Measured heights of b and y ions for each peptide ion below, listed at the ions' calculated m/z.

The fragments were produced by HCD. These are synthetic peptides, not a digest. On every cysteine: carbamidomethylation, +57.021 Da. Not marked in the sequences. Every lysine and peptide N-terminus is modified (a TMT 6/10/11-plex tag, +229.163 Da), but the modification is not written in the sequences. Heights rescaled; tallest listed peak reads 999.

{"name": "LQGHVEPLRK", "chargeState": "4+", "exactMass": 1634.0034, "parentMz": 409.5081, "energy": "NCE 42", "mass": [248.176, 266.692, 323.234, 333.200, 343.254, 369.899, 371.760, 376.276, 382.734, 436.282, 447.256, 471.313, 485.816, 495.782, 528.334, 532.377, 554.345, 582.856, 646.885, 665.393, 742.514, 871.556, 893.504, 970.625], "height": [410, 20, 20, 340, 809, 40, 629, 480, 70, 220, 70, 889, 549, 20, 999, 10, 90, 70, 20, 190, 60, 20, 10, 10], "annotation": ["y4^3", "y2^2", "y3^2", "b4^2", "b1", "y7^3", "y4^2", "y1", "b5^2", "y5^2", "b6^2", "b2", "y6^2", "b7^2", "b3", "y2", "y7^2", "y8^2", "y9^2", "b4", "y4", "y5", "b6", "y6"]}

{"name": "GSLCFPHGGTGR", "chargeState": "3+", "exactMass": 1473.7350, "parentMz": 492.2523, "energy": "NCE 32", "mass": [175.119, 232.140, 292.649, 333.188, 341.175, 374.224, 390.210, 414.709, 447.231, 487.308, 494.725, 514.763, 543.274, 571.784, 584.290, 622.308, 647.338, 650.819, 681.343, 794.407, 828.411, 988.442], "height": [170, 20, 460, 20, 460, 120, 120, 50, 999, 500, 30, 120, 40, 20, 579, 20, 849, 30, 809, 490, 70, 30], "annotation": ["y1", "y2", "y6^2", "y3", "y7^2", "b2", "y4", "y8^2", "y5", "b3", "y9^2", "b7^2", "b8^2", "b9^2", "y6", "b10^2", "b4", "b11^2", "y7", "b5", "y8", "y9"]}

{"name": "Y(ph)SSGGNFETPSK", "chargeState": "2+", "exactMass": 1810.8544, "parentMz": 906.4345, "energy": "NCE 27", "mass": [376.276, 463.308, 473.200, 560.232, 560.361, 647.264, 661.408, 704.285, 761.307, 790.451, 937.519, 1022.418, 1151.461, 1165.605, 1252.508, 1339.669], "height": [240, 50, 250, 80, 999, 80, 420, 90, 80, 130, 90, 110, 290, 50, 130, 60], "annotation": ["y1", "y2", "b1", "b2", "y3", "b3", "y4", "b4", "b5", "y5", "y6", "b7", "b8", "y9", "b9", "y11"]}

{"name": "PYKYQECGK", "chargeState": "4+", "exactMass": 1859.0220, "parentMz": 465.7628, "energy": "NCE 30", "mass": [217.152, 297.168, 376.276, 424.276, 425.718, 433.297, 490.286, 505.807, 569.837, 593.328, 634.358, 685.879, 714.373, 722.370, 850.429, 1013.492], "height": [20, 160, 450, 999, 20, 989, 70, 519, 330, 899, 500, 90, 20, 649, 120, 20], "annotation": ["y2^2", "y3^2", "y1", "b3^2", "y5^2", "y2", "b2", "b4^2", "b5^2", "y3", "b6^2", "y7^2", "b7^2", "y4", "y5", "y6"]}

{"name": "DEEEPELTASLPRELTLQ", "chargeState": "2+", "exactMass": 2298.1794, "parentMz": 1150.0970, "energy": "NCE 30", "mass": [147.076, 260.160, 345.197, 474.240, 603.282, 732.325, 829.378, 848.933, 856.489, 913.454, 958.420, 969.573, 969.997, 1020.520, 1056.605, 1071.504, 1077.062, 1127.642, 1172.552, 1228.690, 1243.589, 1330.621, 1341.774, 1443.705, 1567.869, 1696.912, 1825.954], "height": [40, 50, 340, 230, 360, 999, 50, 100, 270, 130, 170, 70, 200, 310, 130, 170, 589, 180, 100, 160, 90, 60, 130, 90, 460, 100, 70], "annotation": ["y1", "y2", "b1", "b2", "b3", "b4", "b5", "b13^2", "y7", "b14^2", "b6", "y8", "b15^2", "b16^2", "y9", "b7", "b17^2", "y10", "b8", "y11", "b9", "b10", "y12", "b11", "y14", "y15", "y16"]}

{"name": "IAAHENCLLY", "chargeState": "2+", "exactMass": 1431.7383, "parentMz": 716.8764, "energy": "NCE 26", "mass": [295.165, 343.254, 376.219, 414.291, 433.240, 485.328, 513.255, 569.797, 622.387, 626.339, 751.430, 865.473, 948.424, 1025.504, 1138.588], "height": [20, 20, 30, 20, 130, 40, 789, 999, 80, 639, 90, 60, 10, 20, 30], "annotation": ["y2", "b1", "b5^2", "b2", "b6^2", "b3", "b7^2", "b8^2", "b4", "b9^2", "b5", "b6", "y7", "b7", "b8"]}

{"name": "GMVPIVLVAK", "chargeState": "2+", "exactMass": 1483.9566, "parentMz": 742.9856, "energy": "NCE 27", "mass": [287.192, 376.276, 418.232, 447.313, 484.839, 517.301, 546.381, 659.465, 727.437, 758.534, 826.506, 871.618, 939.590, 968.671, 1038.658, 1067.739, 1109.695], "height": [40, 180, 230, 210, 20, 999, 130, 150, 110, 90, 130, 20, 80, 619, 70, 60, 60], "annotation": ["b1", "y1", "b2", "y2", "y7^2", "b3", "y3", "y4", "b5", "y5", "b6", "y6", "b7", "y7", "b8", "y8", "b9"]}

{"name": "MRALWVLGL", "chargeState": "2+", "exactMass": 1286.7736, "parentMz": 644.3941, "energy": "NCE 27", "mass": [132.102, 189.123, 302.207, 401.276, 444.260, 493.794, 550.336, 578.847, 587.355, 588.349, 701.433, 887.512, 986.581, 1099.665, 1156.686], "height": [40, 130, 110, 30, 90, 420, 999, 440, 20, 130, 30, 50, 160, 80, 20], "annotation": ["y1", "y2", "y3", "y4", "b5^2", "b6^2", "b7^2", "b8^2", "y5", "b3", "b4", "b5", "b6", "b7", "b8"]}

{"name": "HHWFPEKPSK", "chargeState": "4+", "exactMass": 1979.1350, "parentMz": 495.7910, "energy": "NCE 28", "mass": [252.648, 280.684, 345.687, 367.229, 381.909, 419.222, 430.932, 459.313, 474.268, 504.288, 523.834, 538.645, 560.361, 572.361, 645.895, 690.367, 738.934, 837.436], "height": [60, 20, 300, 90, 90, 240, 30, 50, 20, 240, 40, 30, 70, 999, 250, 20, 30, 20], "annotation": ["b2^2", "y3^2", "b3^2", "b1", "y6^3", "b4^2", "y7^3", "y4^2", "b7^3", "b2", "y5^2", "y9^3", "y3", "y6^2", "y7^2", "b3", "y8^2", "b4"]}

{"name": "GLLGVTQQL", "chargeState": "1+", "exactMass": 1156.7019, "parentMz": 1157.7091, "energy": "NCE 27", "mass": [260.160, 287.192, 388.219, 400.276, 489.267, 513.360, 570.381, 645.357, 669.450, 758.441, 770.497, 871.525, 898.556, 1026.615], "height": [30, 50, 20, 230, 30, 559, 350, 20, 999, 70, 490, 40, 529, 639], "annotation": ["y2", "b1", "y3", "b2", "y4", "b3", "b4", "y6", "b5", "y7", "b6", "y8", "b7", "b8"]}

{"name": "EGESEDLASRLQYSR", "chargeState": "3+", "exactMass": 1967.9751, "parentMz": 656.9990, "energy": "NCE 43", "mass": [175.119, 262.151, 359.213, 411.733, 416.234, 425.214, 455.249, 490.767, 545.277, 547.309, 553.273, 604.823, 632.309, 652.320, 666.357, 712.860, 761.352, 772.891, 805.892, 876.378, 897.939, 989.462, 1060.500], "height": [999, 130, 210, 30, 120, 130, 40, 40, 290, 490, 120, 60, 160, 40, 190, 40, 110, 40, 50, 430, 40, 40, 20], "annotation": ["y1", "y2", "b1", "y6^2", "b2", "y3", "y7^2", "y8^2", "b3", "y9^2", "y4", "y10^2", "b4", "b10^2", "y5", "y12^2", "b5", "b12^2", "y14^2", "b6", "b14^2", "b7", "b8"]}

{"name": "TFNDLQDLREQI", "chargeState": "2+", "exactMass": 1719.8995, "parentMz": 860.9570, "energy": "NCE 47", "mass": [132.102, 331.218, 478.286, 545.304, 592.329, 658.388, 707.356, 773.415, 820.440, 901.474, 948.499, 1014.558, 1063.526], "height": [50, 569, 180, 809, 200, 589, 999, 30, 100, 150, 40, 100, 100], "annotation": ["y1", "b1", "b2", "y4", "b3", "y5", "b4", "y6", "b5", "y7", "b6", "y8", "b7"]}

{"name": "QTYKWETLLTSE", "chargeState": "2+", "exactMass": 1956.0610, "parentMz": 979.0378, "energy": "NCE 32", "mass": [235.092, 336.140, 358.229, 459.276, 622.340, 647.863, 698.387, 754.929, 811.471, 861.995, 905.511, 1165.677, 1294.720, 1335.736, 1395.767, 1508.851, 1599.847, 1621.935], "height": [40, 30, 70, 50, 40, 290, 599, 999, 909, 420, 110, 40, 90, 40, 70, 90, 50, 50], "annotation": ["y2", "y3", "b1", "b2", "b3", "b6^2", "b7^2", "b8^2", "b9^2", "b10^2", "b11^2", "b5", "b6", "y9", "b7", "b8", "y11", "b9"]}